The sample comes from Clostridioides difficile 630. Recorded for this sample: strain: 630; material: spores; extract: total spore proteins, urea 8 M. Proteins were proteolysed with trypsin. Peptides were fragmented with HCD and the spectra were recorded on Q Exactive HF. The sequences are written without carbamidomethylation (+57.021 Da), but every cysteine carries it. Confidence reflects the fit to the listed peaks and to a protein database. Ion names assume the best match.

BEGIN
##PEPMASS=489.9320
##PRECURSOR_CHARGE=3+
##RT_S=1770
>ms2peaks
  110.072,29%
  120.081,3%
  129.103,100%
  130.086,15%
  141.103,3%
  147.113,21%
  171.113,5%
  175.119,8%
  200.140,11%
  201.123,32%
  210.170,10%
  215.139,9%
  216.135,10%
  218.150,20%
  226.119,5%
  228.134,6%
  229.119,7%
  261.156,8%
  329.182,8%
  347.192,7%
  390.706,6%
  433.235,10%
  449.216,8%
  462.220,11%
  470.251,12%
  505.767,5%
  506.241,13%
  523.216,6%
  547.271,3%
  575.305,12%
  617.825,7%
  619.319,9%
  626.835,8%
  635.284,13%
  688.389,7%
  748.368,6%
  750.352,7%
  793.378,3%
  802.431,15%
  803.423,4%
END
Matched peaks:
147.113	y1
218.150	y2
347.192	y3
462.220	y4
575.305	y5
688.389	y6
802.431	y7
470.251	y8^2
505.767	y9^2
626.835	y11^2
216.135	b2
390.706	b7^2
129.103	y1-H2O
130.086	y1-NH3
200.140	y2-H2O
201.123	y2-NH3
329.182	y3-H2O
617.825	y11-H2O^2
228.134	int NL
229.119	int ID
110.072	immonium H
Sequences that fit:
1) SKEIAHNLIDEAK | 99%
Calculated monoisotopic mass: 1466.7729 Da | Error: +0.9 ppm | Matched intensity: 72% | Bond coverage: 10 of 12 | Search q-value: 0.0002 | Source protein: Farnesyl diphosphate synthase (ispA, Q18B64) | Protein positions: 258-270 | Taxon: Clostridioides difficile